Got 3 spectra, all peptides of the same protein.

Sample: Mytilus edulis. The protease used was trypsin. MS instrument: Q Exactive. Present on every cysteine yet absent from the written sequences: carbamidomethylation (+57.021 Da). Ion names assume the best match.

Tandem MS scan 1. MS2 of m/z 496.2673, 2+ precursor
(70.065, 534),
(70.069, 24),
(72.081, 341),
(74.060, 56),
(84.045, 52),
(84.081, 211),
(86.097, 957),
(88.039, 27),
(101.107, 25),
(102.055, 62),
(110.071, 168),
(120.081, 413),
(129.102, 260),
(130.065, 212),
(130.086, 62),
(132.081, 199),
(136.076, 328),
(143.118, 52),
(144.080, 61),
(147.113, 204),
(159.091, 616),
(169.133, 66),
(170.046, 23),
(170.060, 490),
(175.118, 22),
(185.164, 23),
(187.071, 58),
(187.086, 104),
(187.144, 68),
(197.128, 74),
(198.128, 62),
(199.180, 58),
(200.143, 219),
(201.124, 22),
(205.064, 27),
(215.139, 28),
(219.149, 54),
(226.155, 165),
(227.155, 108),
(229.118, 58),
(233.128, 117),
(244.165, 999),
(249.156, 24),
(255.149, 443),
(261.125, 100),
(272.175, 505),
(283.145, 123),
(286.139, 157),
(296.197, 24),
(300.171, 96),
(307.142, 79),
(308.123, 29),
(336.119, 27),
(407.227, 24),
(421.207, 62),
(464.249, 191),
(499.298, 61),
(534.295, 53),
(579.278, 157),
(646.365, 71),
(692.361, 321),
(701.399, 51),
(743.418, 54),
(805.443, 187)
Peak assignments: 70.065 (imm. P), 84.081 (imm. K-NH3), 86.097 (imm. L/I), 88.039 (imm. D), 101.107 (imm. K), 129.102 (y1-H2O), 130.086 (y1-NH3), 136.076 (imm. Y), 147.113 (y1), 159.091 (imm. W), 201.124 (int(ID-CO)), 226.155 (y2-H2O), 229.118 (int(ID)), 233.128 (int(YP-CO)), 244.165 (y2), 261.125 (int(YP)), 272.175 (a2), 286.139 (int(IDG)), 300.171 (b2), 336.119 (int(DGY)), 407.227 (y3), 464.249 (y4), 579.278 (y5), 692.361 (y6), 805.443 (y7)
First choice: WLIDGYPK
Confidence in the match: 0.99

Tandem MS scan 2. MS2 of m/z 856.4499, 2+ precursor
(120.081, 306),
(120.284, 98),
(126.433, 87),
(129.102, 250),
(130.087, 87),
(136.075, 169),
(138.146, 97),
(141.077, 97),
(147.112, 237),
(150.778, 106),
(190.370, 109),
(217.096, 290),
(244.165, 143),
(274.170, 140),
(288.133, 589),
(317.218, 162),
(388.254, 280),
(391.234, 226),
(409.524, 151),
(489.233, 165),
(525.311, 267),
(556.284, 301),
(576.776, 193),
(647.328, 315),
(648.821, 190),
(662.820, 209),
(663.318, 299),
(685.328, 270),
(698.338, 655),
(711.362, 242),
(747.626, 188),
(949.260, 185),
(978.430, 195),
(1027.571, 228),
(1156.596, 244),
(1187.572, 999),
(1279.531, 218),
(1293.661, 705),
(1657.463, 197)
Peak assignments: 120.081 (imm. F), 129.102 (y1-H2O), 130.087 (y1-NH3), 147.112 (y1), 217.096 (b2-H2O), 288.133 (b3-H2O), 317.218 (y3), 388.254 (y4), 525.311 (y5), 556.284 (b5), 647.328 (y11^2+), 662.820 (b11^2+), 663.318 (b11^2+ iso1), 685.328 (b6), 698.338 (b12^2+), 1027.571 (y9), 1156.596 (y10), 1187.572 (b10), 1293.661 (y11)
First choice: FSAIHEFQNLHAVAK
Confidence in the match: 0.99

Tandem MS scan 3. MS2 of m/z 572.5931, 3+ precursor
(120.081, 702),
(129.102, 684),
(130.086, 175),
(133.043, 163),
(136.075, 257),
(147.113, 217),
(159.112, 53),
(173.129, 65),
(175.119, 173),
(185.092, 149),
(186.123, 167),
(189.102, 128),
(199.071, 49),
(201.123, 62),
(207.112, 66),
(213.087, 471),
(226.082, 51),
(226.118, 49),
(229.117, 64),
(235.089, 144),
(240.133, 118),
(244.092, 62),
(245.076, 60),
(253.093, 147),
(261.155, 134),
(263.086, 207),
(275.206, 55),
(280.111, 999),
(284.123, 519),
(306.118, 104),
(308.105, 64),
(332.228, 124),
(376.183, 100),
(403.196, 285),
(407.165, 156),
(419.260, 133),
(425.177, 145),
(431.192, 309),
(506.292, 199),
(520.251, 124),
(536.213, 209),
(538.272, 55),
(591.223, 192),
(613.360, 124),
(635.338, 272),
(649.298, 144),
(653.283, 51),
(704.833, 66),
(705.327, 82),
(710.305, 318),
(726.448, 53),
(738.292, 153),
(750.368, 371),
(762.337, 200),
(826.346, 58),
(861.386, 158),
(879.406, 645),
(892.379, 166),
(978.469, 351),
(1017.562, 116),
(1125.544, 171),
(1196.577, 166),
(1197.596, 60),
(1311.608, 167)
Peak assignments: 120.081 (imm. F), 129.102 (y1-H2O), 130.086 (y1-NH3), 133.043 (a1), 147.113 (y1), 185.092 (int(PD-CO)), 186.123 (int(GK)), 201.123 (int(VE-CO)), 213.087 (int(PD)), 229.117 (int(VE)), 245.076 (int(ED)), 275.206 (y2), 280.111 (a2), 284.123 (int(PDA)), 308.105 (b2), 332.228 (y3), 376.183 (int(FVE)), 419.260 (y4), 431.192 (int(FPDA)), 506.292 (y5), 591.223 (b5), 635.338 (y6), 704.833 (y13^2+), 738.292 (b6), 750.368 (y7), 861.386 (y8-H2O), 879.406 (y8), 978.469 (y9), 1125.544 (y10), 1196.577 (y11), 1311.608 (y12)
First choice: CFPDAFVEDESSGKK
Confidence in the match: 0.99

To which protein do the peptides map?
Glycogen [starch] synthase (MEDL_19582, A0A8S3RBC4).

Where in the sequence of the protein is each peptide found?
WLIDGYPK (75-82), FSAIHEFQNLHAVAK (258-272), CFPDAFVEDESSGKK (587-601).

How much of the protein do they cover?
38 out of 652 residues (6%).